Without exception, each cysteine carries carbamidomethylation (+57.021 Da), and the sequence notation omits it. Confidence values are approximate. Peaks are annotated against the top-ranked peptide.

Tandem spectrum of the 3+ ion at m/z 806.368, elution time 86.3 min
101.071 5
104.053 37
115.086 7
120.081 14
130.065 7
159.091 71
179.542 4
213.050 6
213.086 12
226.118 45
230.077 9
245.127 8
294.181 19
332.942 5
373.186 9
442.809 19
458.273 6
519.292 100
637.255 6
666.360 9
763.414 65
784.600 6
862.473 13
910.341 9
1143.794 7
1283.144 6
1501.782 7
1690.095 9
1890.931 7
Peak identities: 294.181 -> y2 | 519.292 -> y4 | 666.360 -> y5 | 763.414 -> y6 | 862.473 -> y7 | 230.077 -> b2 | 213.050 -> b2-NH3 | 213.086 -> internal PD | 226.118 -> internal PQ | 245.127 -> internal PF | 373.186 -> internal FPQ | 101.071 -> immonium Q | 104.053 -> immonium M | 120.081 -> immonium F | 159.091 -> immonium W
Likeliest peptide: DNPDFYNSGEWMVVPFPQFK (confidence 90%)
Mods: none | Chemical formula: C114H153N25O32S | Monoisotopic mass: 2416.0834 Da | Explained intensity: 80% | Neutral mass: 2416.082 Da | Order not fixed by the main ion series: D1-N2, P3-V13, P17-Q18, F19-K20

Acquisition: Recorded for this sample: material: cell pellet. The proteins were cleaved with trypsin. Spectra from Q Exactive.